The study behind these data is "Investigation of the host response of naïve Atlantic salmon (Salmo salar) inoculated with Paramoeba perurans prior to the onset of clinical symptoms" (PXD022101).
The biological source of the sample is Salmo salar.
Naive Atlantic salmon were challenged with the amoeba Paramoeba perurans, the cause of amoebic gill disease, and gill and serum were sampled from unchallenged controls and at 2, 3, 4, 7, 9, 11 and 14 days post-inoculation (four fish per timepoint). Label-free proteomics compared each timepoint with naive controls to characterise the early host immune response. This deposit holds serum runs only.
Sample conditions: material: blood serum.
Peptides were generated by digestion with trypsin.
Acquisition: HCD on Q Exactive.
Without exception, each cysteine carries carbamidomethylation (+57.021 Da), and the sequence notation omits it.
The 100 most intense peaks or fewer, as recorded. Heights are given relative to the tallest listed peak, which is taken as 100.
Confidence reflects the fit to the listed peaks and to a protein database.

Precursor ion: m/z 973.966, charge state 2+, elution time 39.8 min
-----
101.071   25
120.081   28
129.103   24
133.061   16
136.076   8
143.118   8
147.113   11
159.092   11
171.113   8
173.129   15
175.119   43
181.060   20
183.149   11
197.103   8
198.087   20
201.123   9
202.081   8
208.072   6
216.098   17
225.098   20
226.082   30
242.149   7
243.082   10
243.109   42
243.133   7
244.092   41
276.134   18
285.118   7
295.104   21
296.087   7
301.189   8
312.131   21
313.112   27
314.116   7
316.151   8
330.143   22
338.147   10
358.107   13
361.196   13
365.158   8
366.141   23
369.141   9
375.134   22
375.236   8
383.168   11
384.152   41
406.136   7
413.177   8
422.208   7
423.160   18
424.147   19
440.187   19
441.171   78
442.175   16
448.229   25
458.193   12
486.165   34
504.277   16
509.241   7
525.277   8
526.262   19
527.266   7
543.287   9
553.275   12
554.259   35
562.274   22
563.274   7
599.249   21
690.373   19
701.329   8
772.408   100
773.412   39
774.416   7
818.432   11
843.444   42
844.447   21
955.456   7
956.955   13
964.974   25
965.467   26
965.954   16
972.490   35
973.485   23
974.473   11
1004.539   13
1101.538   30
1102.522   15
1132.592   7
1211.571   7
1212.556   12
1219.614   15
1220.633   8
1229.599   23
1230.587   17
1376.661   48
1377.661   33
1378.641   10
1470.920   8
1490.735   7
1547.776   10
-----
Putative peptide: QNSAGIFQEEAPINSWR
Posterior probability: 99%
Other possibilities: -
PTMs: none
Molecular formula: C85H127N25O28
Cleavages seen: 12 of 16
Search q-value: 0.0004
Observed mass: 1945.917 Da
Ion assignments: 175.119 -> y1 +R, 361.196 -> y2 +W, 448.229 -> y3 +S, 562.274 -> y4 +N, 772.408 -> y6 +PI, 843.444 -> y7 +A, 1101.538 -> y9 +EE, 1229.599 -> y10 +Q, 1376.661 -> y11 +F, 243.109 -> b2 +QN, 330.143 -> b3 +S, 458.193 -> b5 +AG, 955.456 -> y8-NH3, 1211.571 -> y10-H2O, 1212.556 -> y10-NH3, 225.098 -> b2-H2O, 226.082 -> b2-NH3, 312.131 -> b3-H2O, 313.112 -> b3-NH3, 383.168 -> b4-H2O, 384.152 -> b4-NH3, 440.187 -> b5-H2O, 441.171 -> b5-NH3, 553.275 -> b6-H2O, 554.259 -> b6-NH3, 701.329 -> b7-NH3, 101.071 -> a1, 964.974 -> p-H2O(2+), 143.118 -> internal GI-CO, 171.113 -> internal GI, 198.087 -> internal SAG-H2O, 202.081 -> internal NS, 216.098 -> internal SAG, 242.149 -> internal AGI, 276.134 -> internal FQ, 120.081 -> imm F, 159.092 -> imm W, 314.116 -> b3-NH3 isotope, 442.175 -> b5-NH3 isotope, 563.274 -> y4 isotope, 773.412 -> y6 isotope, 774.416 -> y6 2nd isotope, 844.447 -> y7 isotope, 965.467 -> p-H2O(2+) isotope, 1377.661 -> y11 isotope